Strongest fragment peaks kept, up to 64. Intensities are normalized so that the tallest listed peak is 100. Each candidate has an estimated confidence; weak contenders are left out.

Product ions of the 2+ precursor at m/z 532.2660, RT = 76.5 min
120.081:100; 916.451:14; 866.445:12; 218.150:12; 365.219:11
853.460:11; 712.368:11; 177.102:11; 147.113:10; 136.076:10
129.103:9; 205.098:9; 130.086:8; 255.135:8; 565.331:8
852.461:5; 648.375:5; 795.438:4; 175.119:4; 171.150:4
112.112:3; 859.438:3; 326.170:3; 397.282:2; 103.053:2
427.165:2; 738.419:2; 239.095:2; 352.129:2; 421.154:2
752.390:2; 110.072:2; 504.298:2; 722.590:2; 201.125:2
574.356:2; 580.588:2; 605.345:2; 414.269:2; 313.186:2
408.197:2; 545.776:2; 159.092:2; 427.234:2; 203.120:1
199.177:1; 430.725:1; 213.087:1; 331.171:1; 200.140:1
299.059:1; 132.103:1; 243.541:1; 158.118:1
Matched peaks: 120.081 -> F immonium; 129.103 -> y1-H2O; 130.086 -> y1-NH3; 147.113 -> y1; 177.102 -> a2; 200.140 -> y2-H2O; 201.125 -> y2-NH3; 205.098 -> b2; 218.150 -> y2; 365.219 -> y3; 565.331 -> y5; 648.375 -> y6-CH4SO; 712.368 -> y6; 795.438 -> y7-CH4SO; 852.461 -> y8-CH4SO; 859.438 -> y7
Best candidate: FGFM(ox)SIFAK
Reliability: 99%
Modifications: oxidation on M4 | Molecular formula: C52H74N10O12S | Calculated monoisotopic mass: 1062.5208 Da | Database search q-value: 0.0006 | Protein: Dihydrolipoyllysine-residue succinyltransferase component of 2-oxoglutarate dehydrogenase complex, mitochondrial (Dlst, Q9VGQ1) | Observed mass: 1062.517 Da | Stretches of unproven order: F1-G2, S5-I6

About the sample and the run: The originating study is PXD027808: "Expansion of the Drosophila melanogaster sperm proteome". The material is from Drosophila melanogaster. Sample details: strain: w1118; material: sperm from seminal vesicles; time: 7 days old; medium: cornmeal medium. Proteins were digested with trypsin. MS/MS acquired on Q Exactive.